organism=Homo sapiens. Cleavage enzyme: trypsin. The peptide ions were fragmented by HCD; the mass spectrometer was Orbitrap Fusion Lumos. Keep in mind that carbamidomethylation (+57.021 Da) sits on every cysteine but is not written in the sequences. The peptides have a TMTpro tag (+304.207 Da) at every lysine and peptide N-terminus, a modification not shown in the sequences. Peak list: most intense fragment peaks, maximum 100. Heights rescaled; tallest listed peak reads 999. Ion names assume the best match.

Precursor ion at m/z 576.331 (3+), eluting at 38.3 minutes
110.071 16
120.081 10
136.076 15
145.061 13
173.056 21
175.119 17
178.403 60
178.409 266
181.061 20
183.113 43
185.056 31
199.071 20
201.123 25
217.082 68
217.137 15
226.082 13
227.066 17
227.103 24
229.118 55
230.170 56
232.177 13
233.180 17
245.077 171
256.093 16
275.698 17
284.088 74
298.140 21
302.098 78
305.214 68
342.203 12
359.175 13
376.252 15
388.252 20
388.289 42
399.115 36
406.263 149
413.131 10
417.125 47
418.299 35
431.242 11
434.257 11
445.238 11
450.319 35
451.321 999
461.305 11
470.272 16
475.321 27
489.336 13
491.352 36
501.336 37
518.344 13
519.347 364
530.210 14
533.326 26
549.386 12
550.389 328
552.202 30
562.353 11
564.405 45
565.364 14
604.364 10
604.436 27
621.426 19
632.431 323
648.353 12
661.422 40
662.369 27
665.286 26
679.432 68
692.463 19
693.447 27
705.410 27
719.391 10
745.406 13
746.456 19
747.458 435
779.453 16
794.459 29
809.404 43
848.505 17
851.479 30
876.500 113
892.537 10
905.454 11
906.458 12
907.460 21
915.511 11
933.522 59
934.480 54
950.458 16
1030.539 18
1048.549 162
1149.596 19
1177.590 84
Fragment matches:
451.321	y1 +K
550.389	y2 +V
275.698	y2^2
679.432	y3 +E
794.459	y4 +D
851.479	y5 +G
406.263	b1 +T
519.347	b2 +I
632.431	b3 +L
747.458	b4 +D
876.500	b5 +E
933.522	b6 +G
1048.549	b7 +D
1177.590	b8 +E
661.422	y3-H2O
501.336	b2-H2O
915.511	b6-H2O
1030.539	b7-H2O
491.352	a2
604.436	a3
848.505	a5
1149.596	a8
145.061	internal GD-CO
173.056	internal GD
201.123	internal LD-CO
217.082	internal DE-CO
227.066	internal DE-H2O
229.118	internal LD
245.077	internal DE
284.088	internal DEG-H2O
302.098	internal DEG
342.203	internal ILD
417.125	internal DEGD
305.214	tag ion
First choice: TILDEGDEVK
Probability correct: 99%
Mods: only the fixed ones
Elemental formula: C63[13C]14H129N13[15N]4O26
Calculated monoisotopic mass: 1725.9646 Da
Matched intensity: 72%
Cleavages seen: 9 of 9
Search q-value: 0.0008
From protein: Protein Jade-3 (JADE3, Q92613)
Measured neutral mass: 1725.971 Da
Order not fixed by the main ion series: none